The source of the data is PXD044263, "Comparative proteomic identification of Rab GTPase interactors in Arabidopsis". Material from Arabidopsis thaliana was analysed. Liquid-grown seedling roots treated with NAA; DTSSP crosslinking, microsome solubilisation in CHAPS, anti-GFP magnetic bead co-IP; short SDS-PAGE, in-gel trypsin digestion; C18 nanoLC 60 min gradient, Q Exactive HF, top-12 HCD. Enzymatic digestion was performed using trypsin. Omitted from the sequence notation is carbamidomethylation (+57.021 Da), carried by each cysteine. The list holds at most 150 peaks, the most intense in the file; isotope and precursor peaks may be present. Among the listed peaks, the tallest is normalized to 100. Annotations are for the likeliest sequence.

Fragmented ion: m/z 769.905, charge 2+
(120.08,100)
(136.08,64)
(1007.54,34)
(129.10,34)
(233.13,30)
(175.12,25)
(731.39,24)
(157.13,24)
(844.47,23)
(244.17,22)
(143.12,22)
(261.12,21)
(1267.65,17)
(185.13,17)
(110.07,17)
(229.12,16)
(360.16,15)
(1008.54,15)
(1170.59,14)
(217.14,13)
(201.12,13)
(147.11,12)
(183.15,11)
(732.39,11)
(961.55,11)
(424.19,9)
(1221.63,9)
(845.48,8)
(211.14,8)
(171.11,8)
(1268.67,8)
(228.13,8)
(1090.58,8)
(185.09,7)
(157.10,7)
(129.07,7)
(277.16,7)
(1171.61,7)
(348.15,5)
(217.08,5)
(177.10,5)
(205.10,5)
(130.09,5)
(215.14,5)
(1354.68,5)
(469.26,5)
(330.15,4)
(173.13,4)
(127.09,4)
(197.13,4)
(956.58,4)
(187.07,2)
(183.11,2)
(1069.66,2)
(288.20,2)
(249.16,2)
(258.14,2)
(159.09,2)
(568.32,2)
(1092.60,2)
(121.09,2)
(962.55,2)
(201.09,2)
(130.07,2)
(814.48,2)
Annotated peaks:
y1 +R: 175.12
y3 +FF: 469.26
y4 +V: 568.32
y5 +Y: 731.39
y6 +I: 844.47
y7 +Y: 1007.54
y8 +Y: 1170.59
y9 +P: 1267.65
y10 +S: 1354.68
b2 +AL: 185.13
a2: 157.13
a3: 244.17
internal SP-CO: 157.10
internal LS-CO: 173.13
internal LS-H2O: 183.11
internal SP: 185.09
internal LS: 201.12
internal PY-CO: 233.13
internal YI-CO: 249.16
internal PY: 261.12
internal YI: 277.16
internal SPY-H2O: 330.15
internal SPY: 348.15
internal PYY: 424.19
Imm-F: 120.08
Imm-Y: 136.08
Imm-F iso1: 121.09
y5 iso1: 732.39
y6 iso1: 845.48
y7 iso1: 1008.54
y8 iso1: 1171.61
Possible sequences:
1) ALSPYYIYVFFR (prob. 99%)
Mods: none
Explained intensity: 67%
Bond coverage: 9 of 11